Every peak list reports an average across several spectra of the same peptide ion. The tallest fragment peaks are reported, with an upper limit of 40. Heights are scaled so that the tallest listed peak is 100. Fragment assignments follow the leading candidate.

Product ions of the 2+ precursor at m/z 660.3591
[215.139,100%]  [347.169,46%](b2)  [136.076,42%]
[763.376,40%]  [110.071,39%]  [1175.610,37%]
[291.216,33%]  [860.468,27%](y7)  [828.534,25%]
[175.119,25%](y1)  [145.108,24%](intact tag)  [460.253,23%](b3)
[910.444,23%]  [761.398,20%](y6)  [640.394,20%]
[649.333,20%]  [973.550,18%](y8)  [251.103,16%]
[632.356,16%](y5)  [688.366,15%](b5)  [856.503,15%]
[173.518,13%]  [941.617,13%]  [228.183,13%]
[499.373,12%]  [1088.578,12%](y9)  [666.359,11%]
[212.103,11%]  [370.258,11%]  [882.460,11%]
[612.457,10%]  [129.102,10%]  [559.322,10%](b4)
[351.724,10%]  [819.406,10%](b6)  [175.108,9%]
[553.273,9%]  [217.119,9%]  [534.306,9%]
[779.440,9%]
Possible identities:
  [iTRAQ4plex]-SDIVEMVLNR (0.99)
Modifications: an iTRAQ 4-plex tag on the N-terminus | Order not fixed by the main ion series: V7-N9

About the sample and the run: The sample was prepared from Plasmodium falciparum. Precursors were fragmented using HCD.